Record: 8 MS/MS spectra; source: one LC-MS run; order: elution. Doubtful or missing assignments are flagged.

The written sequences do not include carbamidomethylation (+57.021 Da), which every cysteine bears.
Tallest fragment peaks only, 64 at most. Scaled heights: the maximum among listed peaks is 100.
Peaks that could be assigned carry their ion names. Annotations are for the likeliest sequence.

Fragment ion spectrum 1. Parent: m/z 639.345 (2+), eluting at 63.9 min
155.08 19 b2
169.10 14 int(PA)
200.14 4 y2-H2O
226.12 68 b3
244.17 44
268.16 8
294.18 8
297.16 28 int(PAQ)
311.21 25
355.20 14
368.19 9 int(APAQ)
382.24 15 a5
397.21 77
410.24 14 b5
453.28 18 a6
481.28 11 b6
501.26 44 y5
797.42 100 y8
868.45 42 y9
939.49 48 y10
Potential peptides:
- GPALAAPAQPGEAK (0.85)
- something else (0.15)
Cleavages seen: 6 of 13 | Precursor neutral mass: 1276.675 Da | Order not shown by the fragments: G1-P2, P7-Q9, P10-K14

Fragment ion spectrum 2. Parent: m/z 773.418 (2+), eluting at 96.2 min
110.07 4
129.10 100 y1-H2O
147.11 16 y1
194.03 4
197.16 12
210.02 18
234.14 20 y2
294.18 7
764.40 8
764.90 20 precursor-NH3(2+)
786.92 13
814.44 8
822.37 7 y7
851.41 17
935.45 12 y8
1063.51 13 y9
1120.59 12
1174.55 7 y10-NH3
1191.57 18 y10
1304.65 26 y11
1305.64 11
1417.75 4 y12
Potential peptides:
- KIIQQLEAEQMSK (0.50)
- KIIQQIEAEQMSK (0.50)
Precursor neutral mass: 1544.821 Da

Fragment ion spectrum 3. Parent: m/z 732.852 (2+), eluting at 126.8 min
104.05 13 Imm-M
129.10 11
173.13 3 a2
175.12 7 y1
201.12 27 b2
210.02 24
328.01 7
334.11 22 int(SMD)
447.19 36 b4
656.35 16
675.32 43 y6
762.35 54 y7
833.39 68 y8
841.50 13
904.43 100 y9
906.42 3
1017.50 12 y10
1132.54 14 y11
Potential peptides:
- LSMDIAASPMQGSR as its M+1 isotope (0.99)
Cleavages seen: 8 of 13 | Protein: Amino-acid acetyltransferase (argA, P0A0Z9) | Precursor neutral mass: 1463.689 Da (M+1 peak) | Order not shown by the fragments: L1-S2, P9-S13

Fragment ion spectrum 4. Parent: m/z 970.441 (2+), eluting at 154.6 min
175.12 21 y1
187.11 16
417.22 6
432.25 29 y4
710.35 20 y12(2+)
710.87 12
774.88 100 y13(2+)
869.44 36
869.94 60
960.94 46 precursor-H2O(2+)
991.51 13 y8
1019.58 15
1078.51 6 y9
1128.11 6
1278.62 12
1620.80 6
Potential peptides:
- GMSDEQGRSPFWESLGR as its M+1 isotope (0.90)
Cleavages seen: 6 of 16 | Protein: Arginine N-succinyltransferase (astA-I, Q88EI3) | Precursor neutral mass: 1938.867 Da (M+1 peak) | Order not shown by the fragments: G1-D4, Q6-R8, P10-E13, S14-G16

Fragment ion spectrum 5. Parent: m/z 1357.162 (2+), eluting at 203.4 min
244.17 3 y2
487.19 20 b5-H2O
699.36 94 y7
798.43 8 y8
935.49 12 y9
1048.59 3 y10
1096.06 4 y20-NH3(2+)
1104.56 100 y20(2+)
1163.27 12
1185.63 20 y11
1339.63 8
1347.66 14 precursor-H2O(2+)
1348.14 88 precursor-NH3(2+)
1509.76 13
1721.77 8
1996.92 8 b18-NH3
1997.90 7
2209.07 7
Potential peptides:
- QFGGDPGFFNEAFIHLHVPEGATPK as its M+1 isotope (0.90)
Cleavages seen: 7 of 24 | Protein: Lon protease (lon-I, Q88MX5) | Precursor neutral mass: 2712.309 Da (M+1 peak) | Order not shown by the fragments: Q1-D5, P6-I14, P19-T23, P24-K25

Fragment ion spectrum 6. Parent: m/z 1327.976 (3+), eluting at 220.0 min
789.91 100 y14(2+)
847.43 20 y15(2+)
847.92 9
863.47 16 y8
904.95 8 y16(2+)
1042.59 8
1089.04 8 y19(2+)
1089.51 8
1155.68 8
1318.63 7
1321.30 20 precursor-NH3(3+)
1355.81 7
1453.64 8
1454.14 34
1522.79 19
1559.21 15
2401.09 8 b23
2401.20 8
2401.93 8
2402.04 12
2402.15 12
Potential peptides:
- ASASSFGQQVEAISPNLDRPDDDTREITDAVQAFTAR as its M+3 isotope (0.45)
- ASASSFGQQVEAISPN[Deamidated]LDRPDDDTREITDAVQAFTAR as its M+2 isotope (0.10)
- something else (0.45)
Precursor neutral mass: 3980.906 Da (M+3 peak)

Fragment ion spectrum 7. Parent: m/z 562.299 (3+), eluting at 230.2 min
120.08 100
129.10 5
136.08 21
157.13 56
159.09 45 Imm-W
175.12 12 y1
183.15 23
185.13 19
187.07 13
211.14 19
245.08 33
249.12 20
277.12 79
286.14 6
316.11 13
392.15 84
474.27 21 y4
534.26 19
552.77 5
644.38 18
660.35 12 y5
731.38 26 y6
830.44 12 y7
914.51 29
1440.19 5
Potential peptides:
- WGIPTAEVVAWGLER as its M+1 isotope (0.90)
Cleavages seen: 5 of 14 | Protein: Heptose kinase WapP (PP_0345, Q88QY9) | Precursor neutral mass: 1683.875 Da (M+1 peak) | Order not shown by the fragments: W1-V8, G12-E14

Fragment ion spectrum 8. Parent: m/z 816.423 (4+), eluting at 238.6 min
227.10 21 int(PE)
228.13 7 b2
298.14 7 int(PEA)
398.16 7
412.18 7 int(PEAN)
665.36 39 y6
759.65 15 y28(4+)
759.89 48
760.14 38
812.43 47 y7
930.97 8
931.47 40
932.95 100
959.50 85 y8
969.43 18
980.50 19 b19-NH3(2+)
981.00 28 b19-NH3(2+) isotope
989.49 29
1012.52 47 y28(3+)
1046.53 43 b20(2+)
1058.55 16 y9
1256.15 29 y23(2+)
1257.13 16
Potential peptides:
- NIPEANLNN[Deamidated]ILDRVGAVDGDIVFFGADKFK (0.20)
- NIPEANLN[Deamidated]NILDRVGAVDGDIVFFGADKFK (0.15)
- something else (0.65)
Precursor neutral mass: 3261.663 Da

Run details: Sample source (organism): Pseudomonas putida KT2440. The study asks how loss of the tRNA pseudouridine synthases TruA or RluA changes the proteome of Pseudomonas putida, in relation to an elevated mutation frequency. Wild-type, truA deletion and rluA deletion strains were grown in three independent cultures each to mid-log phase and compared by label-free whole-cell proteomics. Recorded for this sample: strain: PaW85 (KT2440 isogenic); material: whole cells; genotype: wild type; medium: M9 glucose + casamino acids; time: mid-log phase. For digestion, trypsin was used. The instrument in this experiment was LTQ Orbitrap XL.